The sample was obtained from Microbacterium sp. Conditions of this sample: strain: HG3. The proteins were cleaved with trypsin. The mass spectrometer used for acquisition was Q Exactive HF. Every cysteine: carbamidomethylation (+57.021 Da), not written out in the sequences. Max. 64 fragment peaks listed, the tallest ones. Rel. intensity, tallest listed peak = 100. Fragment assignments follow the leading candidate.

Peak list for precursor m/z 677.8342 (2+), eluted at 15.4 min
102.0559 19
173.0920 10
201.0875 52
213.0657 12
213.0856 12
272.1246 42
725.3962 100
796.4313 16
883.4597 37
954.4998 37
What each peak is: 725.3962 = y7; 796.4313 = y8; 883.4597 = y9; 954.4998 = y10; 201.0875 = b2; 272.1246 = b3; 102.0559 = a1; 173.0920 = a2
Proposed sequence: EAAEASAPAPEGVR
Reliability: 90%
Monoisotopic mass: 1353.6525 Da
Matched intensity: 93%
Bonds covered: 6 of 13
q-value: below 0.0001
Measured neutral mass: 1353.654 Da
Order taken from the database: E1-A2, P8-R14